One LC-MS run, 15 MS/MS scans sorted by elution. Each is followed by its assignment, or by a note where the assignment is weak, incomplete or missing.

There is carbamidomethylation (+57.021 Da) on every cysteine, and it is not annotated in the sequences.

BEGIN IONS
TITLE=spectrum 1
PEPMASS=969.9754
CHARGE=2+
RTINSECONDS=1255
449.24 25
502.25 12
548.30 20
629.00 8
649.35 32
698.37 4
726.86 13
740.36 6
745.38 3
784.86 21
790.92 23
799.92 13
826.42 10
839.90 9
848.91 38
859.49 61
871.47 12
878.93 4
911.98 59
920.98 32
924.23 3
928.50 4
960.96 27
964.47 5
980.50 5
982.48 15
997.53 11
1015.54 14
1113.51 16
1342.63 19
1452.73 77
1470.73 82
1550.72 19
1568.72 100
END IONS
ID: LEKPETQSS[Phospho]PITVQSSK, probability 0.85; LEKPETQS[Phospho]SPITVQSSK, probability 0.10
Elemental formula: C79H136N21O33P
Calculated mass: 1937.9347 Da
Protein match: Integrator complex subunit 12 (INTS12, Q96CB8)
Position in protein: 120-136
Observed mass: 1937.936 Da
Peak labels, taking the likeliest candidate:
449.24 → y4+
548.30 → y5+
649.35 → y6+
698.37 → b6+
784.86 → y14++
799.92 → y15-H3PO4++
826.42 → b7+
839.90 → y15-H2O++
848.91 → y15++
859.49 → y8+
920.98 → precursor-H3PO4++
928.50 → y9-H3PO4+
960.96 → precursor-H2O++
982.48 → b9-H3PO4+
1015.54 → y10-H3PO4+
1113.51 → y10+
1342.63 → y12+
1470.73 → y14-H3PO4+
1550.72 → y14-H2O+
1568.72 → y14+

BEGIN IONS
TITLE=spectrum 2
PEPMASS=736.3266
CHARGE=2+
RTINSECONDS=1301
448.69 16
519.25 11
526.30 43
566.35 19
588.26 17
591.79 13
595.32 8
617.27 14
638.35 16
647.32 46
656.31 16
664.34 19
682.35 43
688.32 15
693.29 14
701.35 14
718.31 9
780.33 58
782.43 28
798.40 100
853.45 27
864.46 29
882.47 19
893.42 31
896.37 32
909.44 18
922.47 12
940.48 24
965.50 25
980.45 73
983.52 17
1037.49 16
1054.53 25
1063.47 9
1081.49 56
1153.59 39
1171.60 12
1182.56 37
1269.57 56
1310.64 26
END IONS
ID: AMSTTSISS[Phospho]PQPGK, probability 0.98
Elemental formula: C57H99N16O25PS
Calculated mass: 1470.6426 Da
Protein match: Drebrin-like protein (DBNL, Q9UJU6)
Position in protein: 267-280
Observed mass: 1470.639 Da
Peak labels:
526.30 → y5+
595.32 → y6-H3PO4+
682.35 → y7-H3PO4+
693.29 → y6+
780.33 → y7+
882.47 → y9-H3PO4+
893.42 → y8+
980.45 → y9+
983.52 → y10-H3PO4+
1063.47 → y10-H2O+
1081.49 → y10+
1171.60 → y12-H3PO4+
1182.56 → y11+
1269.57 → y12+

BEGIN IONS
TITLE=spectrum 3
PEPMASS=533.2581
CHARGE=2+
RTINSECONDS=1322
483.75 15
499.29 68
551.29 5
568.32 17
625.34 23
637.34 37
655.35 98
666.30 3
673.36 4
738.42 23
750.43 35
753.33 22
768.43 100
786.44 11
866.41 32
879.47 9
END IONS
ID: AQISS[Phospho]PNLR, probability 0.98
Elemental formula: C41H73N14O17P
Calculated mass: 1064.5016 Da
Protein match: SH3 and PX domain-containing protein 2A (SH3PXD2A, Q5TCZ1)
Position in protein: 417-425
Observed mass: 1064.502 Da
Peak labels:
499.29 → y4+
568.32 → y5-H3PO4+
655.35 → y6-H3PO4+
666.30 → y5+
753.33 → y6+
768.43 → y7-H3PO4+
866.41 → y7+

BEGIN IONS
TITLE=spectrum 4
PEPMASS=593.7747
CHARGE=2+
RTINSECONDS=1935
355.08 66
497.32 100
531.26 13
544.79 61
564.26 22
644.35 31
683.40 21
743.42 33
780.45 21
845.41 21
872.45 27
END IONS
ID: [Gln->pyro-Glu]-QS[Phospho]AGPWPRPK, probability 0.90
Elemental formula: C51H76N15O16P
Calculated mass: 1185.5332 Da
Protein match: RAS protein activator like-3 (RASAL3, Q86YV0)
Position in protein: 830-839
Observed mass: 1185.535 Da
Peak labels:
497.32 → y4+
544.79 → precursor-H3PO4++
683.40 → y5+
780.45 → y6+
845.41 → b8-H3PO4+

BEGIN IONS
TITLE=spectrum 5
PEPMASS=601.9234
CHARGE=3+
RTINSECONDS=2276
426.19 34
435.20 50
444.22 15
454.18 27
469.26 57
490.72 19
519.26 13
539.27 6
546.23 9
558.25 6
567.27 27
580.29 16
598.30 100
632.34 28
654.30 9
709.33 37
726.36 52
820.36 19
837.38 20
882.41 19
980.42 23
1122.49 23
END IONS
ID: ANMHISES[Phospho]QQEFFR, probability 0.80; ANMHIS[Phospho]ESQQEFFR, probability 0.10
Protein match: Uncharacterized protein C1orf21 (C1orf21, Q9H246)
Position in protein: 88-101
Observed mass: 1802.748 Da
Peak labels, taking the likeliest candidate:
426.19 → a4+
454.18 → b4+
490.72 → b9-H3PO4++
567.27 → b5+
598.30 → y4+
654.30 → b6+
709.33 → y5-NH3+
726.36 → y5+
837.38 → y6-NH3+
980.42 → b9-H3PO4+

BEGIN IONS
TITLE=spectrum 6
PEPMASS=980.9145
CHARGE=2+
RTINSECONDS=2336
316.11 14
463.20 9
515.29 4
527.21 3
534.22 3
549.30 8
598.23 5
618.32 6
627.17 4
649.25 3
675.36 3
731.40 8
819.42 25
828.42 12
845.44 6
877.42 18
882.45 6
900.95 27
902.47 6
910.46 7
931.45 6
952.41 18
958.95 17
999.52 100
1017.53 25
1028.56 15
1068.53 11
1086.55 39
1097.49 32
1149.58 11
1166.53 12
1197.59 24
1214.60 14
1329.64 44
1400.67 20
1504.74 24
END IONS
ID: ADEFADQSPGNLS[Phospho]SSSLR, probability 0.85; none of these, probability 0.15
Elemental formula: C77H122N23O35P
Calculated mass: 1959.8211 Da
Protein match: Protein aurora borealis (BORA, Q6PGQ7)
Position in protein: 176-193
Observed mass: 1959.814 Da
Peak labels:
316.11 → b3+
534.22 → b5+
549.30 → y5+
618.32 → y6-H3PO4+
649.25 → b6+
731.40 → y7-H3PO4+
845.44 → y8-H3PO4+
902.47 → y9-H3PO4+
999.52 → y10-H3PO4+
1086.55 → y11-H3PO4+
1097.49 → y10+
1166.53 → y11-H2O+
1214.60 → y12-H3PO4+
1329.64 → y13-H3PO4+
1400.67 → y14-H3PO4+

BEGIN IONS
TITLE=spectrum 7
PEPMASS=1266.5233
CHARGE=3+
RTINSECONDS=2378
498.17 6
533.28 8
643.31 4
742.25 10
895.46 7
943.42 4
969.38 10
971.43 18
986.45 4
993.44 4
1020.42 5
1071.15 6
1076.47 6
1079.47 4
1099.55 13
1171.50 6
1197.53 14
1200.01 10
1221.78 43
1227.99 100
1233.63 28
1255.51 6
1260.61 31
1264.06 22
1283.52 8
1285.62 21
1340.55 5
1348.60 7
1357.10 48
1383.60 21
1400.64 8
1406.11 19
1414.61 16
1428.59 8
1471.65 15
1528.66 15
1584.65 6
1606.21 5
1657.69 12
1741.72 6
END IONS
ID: QEEEQDLDGEKGPSSEGPEEEDGEGFSFKYS[Phospho]PGK, probability 0.85; QEEEQDLDGEKGPSSEGPEEEDGEGFS[Phospho]FKYSPGK, probability 0.05
Elemental formula: C157H230N39O69P
Calculated mass: 3796.5425 Da
Protein match: Matrix-remodeling-associated protein 7 (MXRA7, P84157)
Position in protein: 114-147
Observed mass: 3796.548 Da
Peak labels, taking the likeliest candidate:
533.28 → y5-H3PO4+
643.31 → y12-H3PO4++
742.25 → b6-NH3+
895.46 → y8-H3PO4+
969.38 → b8-H2O+
971.43 → y18-H3PO4++
993.44 → y8+
1020.42 → y18++
1079.47 → y20-H3PO4++
1099.55 → y10-H3PO4+
1171.50 → y22-H3PO4++
1197.53 → y10+
1200.01 → y23-H3PO4++
1227.99 → b23-NH3++
1264.06 → y24-H3PO4++
1283.52 → b11-H2O+
1285.62 → y12-H3PO4+
1340.55 → b12-H2O+
1357.10 → y26-H3PO4++
1383.60 → y12+
1400.64 → y13-H3PO4+
1406.11 → y26++
1414.61 → y27-H3PO4++
1528.66 → y29-H3PO4++
1741.72 → b16-NH3+

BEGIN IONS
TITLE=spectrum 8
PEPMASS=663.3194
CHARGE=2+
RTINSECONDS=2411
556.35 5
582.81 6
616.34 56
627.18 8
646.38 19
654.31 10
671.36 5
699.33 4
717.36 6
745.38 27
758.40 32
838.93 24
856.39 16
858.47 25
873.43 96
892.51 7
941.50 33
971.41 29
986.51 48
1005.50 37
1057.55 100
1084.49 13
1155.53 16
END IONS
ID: AVALDSDNIS[Phospho]LK, probability 0.90; AVALDS[Phospho]DNISLK, probability 0.10
Elemental formula: C53H93N14O23P
Calculated mass: 1324.6276 Da
Protein match: Neuron navigator 1 (NAV1, Q8NEY1)
Position in protein: 745-756
Observed mass: 1324.624 Da
Peak labels, taking the likeliest candidate:
556.35 → y5-H3PO4+
671.36 → y6-H3PO4+
758.40 → y7-H3PO4+
873.43 → y8-H3PO4+
971.41 → y8+
986.51 → y9-H3PO4+
1057.55 → y10-H3PO4+
1084.49 → y9+
1155.53 → y10+

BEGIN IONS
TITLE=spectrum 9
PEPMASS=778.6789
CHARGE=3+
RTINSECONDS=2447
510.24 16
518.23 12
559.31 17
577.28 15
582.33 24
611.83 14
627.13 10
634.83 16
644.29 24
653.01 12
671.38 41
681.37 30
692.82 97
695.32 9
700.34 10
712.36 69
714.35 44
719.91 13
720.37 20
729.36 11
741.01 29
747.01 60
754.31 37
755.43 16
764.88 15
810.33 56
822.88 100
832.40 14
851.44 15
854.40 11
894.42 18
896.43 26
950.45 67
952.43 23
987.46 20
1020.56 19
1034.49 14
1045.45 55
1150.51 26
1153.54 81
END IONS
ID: MLWGSDPYPHAEPQQATT[Phospho]PK, probability 0.65; MLWGSDPYPHAEPQQAT[Phospho]TPK, probability 0.25
Protein match: Protein PRRC2C (PRRC2C, Q9Y520)
Position in protein: 805-824
Observed mass: 2333.015 Da
Peak labels, taking the likeliest candidate:
644.29 → y11++
692.82 → b12++
695.32 → int(PYPHAE)
822.88 → y14++
950.45 → y8+
952.43 → y17++
1045.45 → y18++
1150.51 → y10+

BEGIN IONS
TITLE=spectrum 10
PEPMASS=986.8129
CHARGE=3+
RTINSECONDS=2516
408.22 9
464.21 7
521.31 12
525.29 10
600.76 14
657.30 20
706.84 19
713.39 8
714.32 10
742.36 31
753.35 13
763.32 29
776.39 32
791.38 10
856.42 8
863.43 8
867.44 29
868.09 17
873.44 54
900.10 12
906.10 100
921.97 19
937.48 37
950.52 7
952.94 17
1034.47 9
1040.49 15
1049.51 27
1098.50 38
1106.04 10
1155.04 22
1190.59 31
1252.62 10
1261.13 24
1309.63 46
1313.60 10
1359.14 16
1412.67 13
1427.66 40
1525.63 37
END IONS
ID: ELPPAAAIGATSLVAAPHSSSS[Phospho]SPSKDSSR, probability 0.20; ELPPAAAIGATSLVAAPHSSSSS[Phospho]PSKDSSR, probability 0.20; ELPPAAAIGATSLVAAPHSSS[Phospho]SSPSKDSSR, probability 0.15; ELPPAAAIGATSLVAAPHS[Phospho]SSSSPSKDSSR, probability 0.15; none of these, probability 0.30
Observed mass: 2957.417 Da
Peak labels, taking the likeliest candidate:
408.22 → int(PPAAA)
464.21 → y4+
521.31 → int(PPAAAI)
763.32 → y14++
776.39 → y7+
906.10 → y28+++
1034.47 → y20++
1049.51 → y22-H3PO4++
1098.50 → y22++
1155.04 → y23++
1261.13 → y27-H3PO4++
1427.66 → y14-H3PO4+
1525.63 → y14+

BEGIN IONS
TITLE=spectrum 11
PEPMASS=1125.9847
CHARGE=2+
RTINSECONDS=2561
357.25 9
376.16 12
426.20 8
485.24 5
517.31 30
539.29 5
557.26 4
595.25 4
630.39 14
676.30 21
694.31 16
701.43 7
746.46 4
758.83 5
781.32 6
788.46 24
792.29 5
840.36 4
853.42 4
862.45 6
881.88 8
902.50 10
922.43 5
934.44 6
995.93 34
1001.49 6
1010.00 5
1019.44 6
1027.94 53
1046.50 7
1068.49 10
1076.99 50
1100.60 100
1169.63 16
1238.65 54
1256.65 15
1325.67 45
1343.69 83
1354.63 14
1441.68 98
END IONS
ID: TGSS[Phospho]PNSVSSS[Phospho]PTNSAITQLR, probability 0.60; TGS[Phospho]SPNSVSSS[Phospho]PTNSAITQLR, probability 0.15; T[Phospho]GSSPNSVSSS[Phospho]PTNSAITQLR, probability 0.05; none of these, probability 0.20
Protein match: Zinc finger E-box-binding homeobox 2 (ZEB2, O60315)
Position in protein: 350-370
Observed mass: 2249.955 Da
Peak labels, taking the likeliest candidate:
517.31 → y4+
630.39 → y5+
701.43 → y6+
788.46 → y7+
792.29 → b8-H2O+
902.50 → y8+
1076.99 → precursor-H3PO4++
1100.60 → y10+
1169.63 → y11-H3PO4+
1256.65 → y12-H3PO4+
1343.69 → y13-H3PO4+
1354.63 → y12+
1441.68 → y13+

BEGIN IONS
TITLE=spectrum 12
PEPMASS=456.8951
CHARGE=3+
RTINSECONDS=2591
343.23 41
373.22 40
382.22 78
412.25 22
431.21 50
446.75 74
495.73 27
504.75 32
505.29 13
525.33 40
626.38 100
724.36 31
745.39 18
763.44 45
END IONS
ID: NFVFHTLS[Phospho]PVK, probability 0.98
Elemental formula: C62H94N15O18P
Calculated mass: 1367.6639 Da
Protein match: Claspin (CLSPN, Q9HAW4)
Position in protein: 1282-1292
Observed mass: 1367.663 Da
Peak labels:
343.23 → y3+
382.22 → y7-H3PO4++
412.25 → y4-H3PO4+
431.21 → y7++
504.75 → y8++
505.29 → y9-H3PO4++
525.33 → y5-H3PO4+
626.38 → y6-H3PO4+
724.36 → y6+
763.44 → y7-H3PO4+

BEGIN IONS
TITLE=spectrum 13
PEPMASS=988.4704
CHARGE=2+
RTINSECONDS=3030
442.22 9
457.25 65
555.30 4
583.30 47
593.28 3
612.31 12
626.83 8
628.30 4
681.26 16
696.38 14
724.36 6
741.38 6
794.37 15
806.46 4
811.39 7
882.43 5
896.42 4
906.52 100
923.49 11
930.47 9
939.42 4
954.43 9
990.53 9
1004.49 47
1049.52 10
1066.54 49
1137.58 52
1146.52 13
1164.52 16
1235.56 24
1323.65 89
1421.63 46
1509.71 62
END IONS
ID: LALAGEGEACPLLGS[Phospho]PGAGR, probability 0.90
Elemental formula: C80H135N24O30PS
Calculated mass: 1974.9234 Da
Protein match: Interleukin-17 receptor A (IL17RA, Q96F46)
Position in protein: 694-713
Observed mass: 1974.926 Da
Peak labels:
457.25 → y5+
555.30 → b6+
583.30 → y7-H3PO4+
681.26 → y7+
696.38 → y8-H3PO4+
741.38 → b8+
794.37 → y8+
896.42 → y18++
906.52 → y10-H3PO4+
954.43 → b10-H2O+
1004.49 → y10+
1066.54 → y11-H3PO4+
1137.58 → y12-H3PO4+
1146.52 → y11-H2O+
1164.52 → y11+
1235.56 → y12+
1323.65 → y14-H3PO4+
1421.63 → y14+
1509.71 → y16-H3PO4+

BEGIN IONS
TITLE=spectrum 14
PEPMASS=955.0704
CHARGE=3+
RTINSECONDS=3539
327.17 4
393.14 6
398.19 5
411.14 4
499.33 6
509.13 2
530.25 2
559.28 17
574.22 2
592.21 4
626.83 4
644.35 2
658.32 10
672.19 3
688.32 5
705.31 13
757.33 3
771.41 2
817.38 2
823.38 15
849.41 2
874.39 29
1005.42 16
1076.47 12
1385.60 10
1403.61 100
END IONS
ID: EES[Phospho]TYLPLTSMQPTEAMGEEPSRAE, probability 0.60; EEST[Phospho]YLPLTSMQPTEAMGEEPSRAE, probability 0.25; none of these, probability 0.15
Protein match: Intercellular adhesion molecule 3 (ICAM3, P32942)
Position in protein: 523-547
Observed mass: 2862.189 Da
Peak labels, taking the likeliest candidate:
509.13 → b4-H2O+
559.28 → y5+
658.32 → int(PLTSMQ)
672.19 → b5-H2O+
688.32 → y6+
705.31 → b6-H3PO4+
757.33 → y14-H2O++
817.38 → y7+
874.39 → y8+
1005.42 → y9+
1076.47 → y10+
1385.60 → y13-H2O+
1403.61 → y13+

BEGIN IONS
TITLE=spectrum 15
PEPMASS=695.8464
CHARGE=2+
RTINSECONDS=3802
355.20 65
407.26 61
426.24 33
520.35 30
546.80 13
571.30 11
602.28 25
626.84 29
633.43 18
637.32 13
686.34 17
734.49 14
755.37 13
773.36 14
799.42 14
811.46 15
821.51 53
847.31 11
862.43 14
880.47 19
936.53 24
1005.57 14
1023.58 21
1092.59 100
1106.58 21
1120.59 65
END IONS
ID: SLS[Phospho]SDSTLLLFK, probability 0.75; SLSS[Phospho]DSTLLLFK, probability 0.20
Protein match: Claspin (CLSPN, Q9HAW4)
Position in protein: 718-729
Observed mass: 1389.678 Da
Peak labels, taking the likeliest candidate:
407.26 → y3+
520.35 → y4+
546.80 → y10-H3PO4++
633.43 → y5+
734.49 → y6+
773.36 → b8-H3PO4+
821.51 → y7+
936.53 → y8+
1005.57 → y9-H2O+
1023.58 → y9+
1092.59 → y10-H3PO4+

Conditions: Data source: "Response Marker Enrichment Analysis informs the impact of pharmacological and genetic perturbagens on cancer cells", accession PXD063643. Material from Homo sapiens was analysed. Peptides were generated by digestion with trypsin. Instrument for these spectra: Q Exactive.